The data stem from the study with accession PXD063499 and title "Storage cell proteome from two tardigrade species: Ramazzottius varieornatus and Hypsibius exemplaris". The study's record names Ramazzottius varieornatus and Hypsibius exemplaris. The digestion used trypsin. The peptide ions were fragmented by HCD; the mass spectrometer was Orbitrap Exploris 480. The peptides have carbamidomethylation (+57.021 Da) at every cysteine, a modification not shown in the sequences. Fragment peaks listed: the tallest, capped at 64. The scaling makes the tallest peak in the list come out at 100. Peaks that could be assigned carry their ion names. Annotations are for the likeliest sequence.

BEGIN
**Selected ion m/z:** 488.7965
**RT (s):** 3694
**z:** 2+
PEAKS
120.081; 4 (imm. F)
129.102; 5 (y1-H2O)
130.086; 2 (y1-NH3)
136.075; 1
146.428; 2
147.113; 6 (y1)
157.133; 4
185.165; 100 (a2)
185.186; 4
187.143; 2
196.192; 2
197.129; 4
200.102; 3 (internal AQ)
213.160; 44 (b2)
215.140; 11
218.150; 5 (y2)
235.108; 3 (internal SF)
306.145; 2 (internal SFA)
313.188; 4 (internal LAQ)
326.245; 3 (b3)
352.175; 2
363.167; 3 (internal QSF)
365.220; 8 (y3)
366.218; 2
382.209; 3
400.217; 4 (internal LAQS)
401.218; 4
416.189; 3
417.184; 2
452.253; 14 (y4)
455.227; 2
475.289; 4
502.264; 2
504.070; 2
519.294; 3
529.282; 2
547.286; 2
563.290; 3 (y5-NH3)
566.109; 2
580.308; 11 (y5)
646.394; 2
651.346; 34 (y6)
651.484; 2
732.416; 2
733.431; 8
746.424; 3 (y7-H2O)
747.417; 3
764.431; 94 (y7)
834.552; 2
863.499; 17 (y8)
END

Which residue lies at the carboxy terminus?
Lysine, symbol K.

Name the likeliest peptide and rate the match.
IVLAQSFAK
How sure: 0.99

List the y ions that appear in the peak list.
y1, y2, y3, y4, y5, y6, y7 and y8.

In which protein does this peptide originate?
Aspartate aminotransferase (RvY_18960-1, A0A1D1W915, Ramazzottius varieornatus), residues 295 to 303; number of other genes with the same peptide: 2.